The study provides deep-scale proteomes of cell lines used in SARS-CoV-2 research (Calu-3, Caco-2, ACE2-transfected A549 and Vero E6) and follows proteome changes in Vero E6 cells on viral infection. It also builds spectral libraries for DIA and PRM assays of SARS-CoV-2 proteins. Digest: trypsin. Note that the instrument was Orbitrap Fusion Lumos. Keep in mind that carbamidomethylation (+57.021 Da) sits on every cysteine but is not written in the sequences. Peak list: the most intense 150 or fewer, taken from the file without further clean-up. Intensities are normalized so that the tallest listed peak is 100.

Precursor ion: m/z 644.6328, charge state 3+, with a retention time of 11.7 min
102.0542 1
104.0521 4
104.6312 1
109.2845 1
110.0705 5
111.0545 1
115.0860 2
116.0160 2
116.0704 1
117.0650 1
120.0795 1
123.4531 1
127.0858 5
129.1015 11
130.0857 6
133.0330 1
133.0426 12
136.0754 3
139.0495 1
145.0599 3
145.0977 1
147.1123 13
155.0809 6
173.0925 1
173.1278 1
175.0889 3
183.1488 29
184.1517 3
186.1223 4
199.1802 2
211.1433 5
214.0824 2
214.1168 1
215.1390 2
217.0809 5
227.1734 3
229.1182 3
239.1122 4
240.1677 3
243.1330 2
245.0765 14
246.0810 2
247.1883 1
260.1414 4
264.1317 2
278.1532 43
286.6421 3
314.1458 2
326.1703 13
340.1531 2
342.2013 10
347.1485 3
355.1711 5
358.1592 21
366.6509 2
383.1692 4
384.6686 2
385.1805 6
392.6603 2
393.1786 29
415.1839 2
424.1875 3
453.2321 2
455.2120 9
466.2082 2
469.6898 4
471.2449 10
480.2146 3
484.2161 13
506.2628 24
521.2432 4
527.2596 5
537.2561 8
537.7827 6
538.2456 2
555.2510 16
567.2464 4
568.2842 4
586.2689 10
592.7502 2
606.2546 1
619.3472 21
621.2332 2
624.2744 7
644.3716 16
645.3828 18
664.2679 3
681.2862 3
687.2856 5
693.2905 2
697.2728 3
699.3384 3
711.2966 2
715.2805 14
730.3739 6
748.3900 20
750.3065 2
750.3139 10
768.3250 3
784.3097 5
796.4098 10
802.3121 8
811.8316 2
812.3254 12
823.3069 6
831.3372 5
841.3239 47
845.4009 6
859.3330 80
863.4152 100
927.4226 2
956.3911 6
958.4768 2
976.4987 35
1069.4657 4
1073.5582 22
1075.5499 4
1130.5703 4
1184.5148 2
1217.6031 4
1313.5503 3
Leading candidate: GSTHTACSGPIDELLDMK
Assignment confidence: 99%
Mods: only the fixed ones
Formula: C79H130N22O30S2
Monoisotopic mass: 1930.8765 Da
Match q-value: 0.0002
Annotation:
102.0542,immonium E
104.0521,immonium M
110.0705,immonium H
117.0650,a2
127.0858,GP-CO internal
129.1015,y1-H2O
130.0857,y1-NH3
133.0426,immonium C(cam)
145.0599,b2
145.0977,TA-CO internal
147.1123,y1
155.0809,GP internal
173.0925,TA internal
183.1488,PI-CO internal
184.1517,PI-CO internal 13C
199.1802,LL-CO internal
211.1433,PI internal
215.1390,EL-CO internal
217.0809,DE-CO internal
227.1734,LL internal
229.1182,ID internal
239.1122,TH internal
243.1330,EL internal
245.0765,DE internal
246.0810,DE internal 13C
260.1414,y2-H2O
278.1532,y2
326.1703,PID internal
342.2013,LLD internal
355.1711,a4
358.1592,IDE internal
383.1692,b4
392.6603,b8-H2O^2+
393.1786,y3
455.2120,PIDE internal
466.2082,b5-H2O
469.6898,b10-H2O^2+
471.2449,IDEL internal
484.2161,b5
506.2628,y4
527.2596,a6
555.2510,b6
592.7502,b12^2+
619.3472,y5
687.2856,a7
697.2728,b7-H2O
715.2805,b7
730.3739,y6-H2O
748.3900,y6
784.3097,b8-H2O
802.3121,b8
831.3372,a9
841.3239,b9-H2O
845.4009,y7-H2O
859.3330,b9
863.4152,y7
956.3911,b10
958.4768,y8-H2O
976.4987,y8
1069.4657,b11
1073.5582,y9
1130.5703,y10
1217.6031,y11
1313.5503,b13